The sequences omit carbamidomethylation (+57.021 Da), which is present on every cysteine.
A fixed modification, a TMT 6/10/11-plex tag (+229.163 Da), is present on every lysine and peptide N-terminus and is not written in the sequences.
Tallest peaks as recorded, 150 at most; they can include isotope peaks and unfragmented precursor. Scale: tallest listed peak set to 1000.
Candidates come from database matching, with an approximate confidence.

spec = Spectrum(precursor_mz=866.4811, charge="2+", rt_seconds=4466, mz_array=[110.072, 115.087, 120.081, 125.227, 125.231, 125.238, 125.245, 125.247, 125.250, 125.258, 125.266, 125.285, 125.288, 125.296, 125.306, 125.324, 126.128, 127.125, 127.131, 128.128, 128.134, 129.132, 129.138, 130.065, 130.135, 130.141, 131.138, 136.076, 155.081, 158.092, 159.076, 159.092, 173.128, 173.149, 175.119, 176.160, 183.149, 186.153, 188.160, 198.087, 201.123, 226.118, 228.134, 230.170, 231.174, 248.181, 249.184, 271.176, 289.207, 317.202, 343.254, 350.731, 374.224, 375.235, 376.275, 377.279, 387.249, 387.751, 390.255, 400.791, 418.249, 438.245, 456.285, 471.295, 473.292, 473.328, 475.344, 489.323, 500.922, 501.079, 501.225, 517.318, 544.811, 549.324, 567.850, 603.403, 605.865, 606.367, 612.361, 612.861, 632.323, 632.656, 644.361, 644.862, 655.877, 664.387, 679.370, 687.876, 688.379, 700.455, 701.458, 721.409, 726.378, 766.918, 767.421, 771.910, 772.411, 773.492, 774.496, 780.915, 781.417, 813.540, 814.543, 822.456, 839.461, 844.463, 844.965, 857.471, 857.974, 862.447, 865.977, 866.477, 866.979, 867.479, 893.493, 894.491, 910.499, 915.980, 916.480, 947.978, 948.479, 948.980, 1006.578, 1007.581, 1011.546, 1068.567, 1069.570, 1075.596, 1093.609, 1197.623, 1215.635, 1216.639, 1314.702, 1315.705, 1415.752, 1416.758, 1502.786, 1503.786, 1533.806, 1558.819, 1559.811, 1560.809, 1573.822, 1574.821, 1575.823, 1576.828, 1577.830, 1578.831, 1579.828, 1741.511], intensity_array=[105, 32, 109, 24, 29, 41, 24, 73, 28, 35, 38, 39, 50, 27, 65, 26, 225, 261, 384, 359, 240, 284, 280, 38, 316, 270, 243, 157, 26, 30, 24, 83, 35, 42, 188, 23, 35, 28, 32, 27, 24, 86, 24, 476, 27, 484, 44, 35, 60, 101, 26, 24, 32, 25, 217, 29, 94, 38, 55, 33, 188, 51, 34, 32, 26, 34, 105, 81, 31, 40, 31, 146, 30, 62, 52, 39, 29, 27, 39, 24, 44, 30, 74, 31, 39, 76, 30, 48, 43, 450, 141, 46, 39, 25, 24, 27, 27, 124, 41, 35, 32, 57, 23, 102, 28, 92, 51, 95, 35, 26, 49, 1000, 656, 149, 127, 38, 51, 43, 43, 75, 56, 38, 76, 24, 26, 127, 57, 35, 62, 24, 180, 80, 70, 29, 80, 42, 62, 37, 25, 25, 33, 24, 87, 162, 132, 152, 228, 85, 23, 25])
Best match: STVFGTALSYTSLR (confidence 99%)
Mods: only the fixed ones | Formula: C75[13C]4H127N18[15N]O24 | Calculated monoisotopic mass: 1730.9406 Da | Error: +4.1 ppm | Intensity explained: 58% | Protein: Terpene cyclase/mutase family member (LSS, A0A8C5A2I6) | Neutral mass: 1730.948 Da
Assignments: 120.081: imm. F | 126.128: tag reporter | 127.125: tag reporter | 127.131: tag reporter | 128.128: tag reporter | 128.134: tag reporter | 129.132: tag reporter | 129.138: tag reporter | 130.135: tag reporter | 130.141: tag reporter | 131.138: tag reporter | 136.076: imm. Y | 158.092: y1-17 | 175.119: y1 | 230.170: intact tag | 231.174: intact tag 13C | 271.176: y2-17 | 289.207: a1 | 317.202: b1 | 375.235: y3 | 390.255: a2 | 418.249: b2 | 489.323: a3 | 517.318: b3 | 664.387: b4 | 721.409: b5 | 726.378: y6 | 822.456: b6 | 839.461: y7 | 857.471: p-18^2+ | 857.974: p-18^2+ 13C | 866.477: p^2+ | 866.979: p^2+ 13C | 867.479: p^2+ 13C2 | 893.493: b7 | 894.491: b7 13C | 910.499: y8 | 1006.578: b8 | 1007.581: b8 13C | 1011.546: y9 | 1068.567: y10 | 1069.570: y10 13C | 1075.596: b9-18 | 1093.609: b9 | 1197.623: y11-18 | 1215.635: y11 | 1216.639: y11 13C | 1314.702: y12 | 1315.705: y12 13C | 1415.752: y13 | 1416.758: y13 13C

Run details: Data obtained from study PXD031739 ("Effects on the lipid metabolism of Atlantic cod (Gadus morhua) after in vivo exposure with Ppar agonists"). The biological source of the sample is Gadus morhua. Conditions of this sample: material: liver. Proteins were proteolysed with trypsin. Acquisition details: instrument Q Exactive, fragmentation HCD.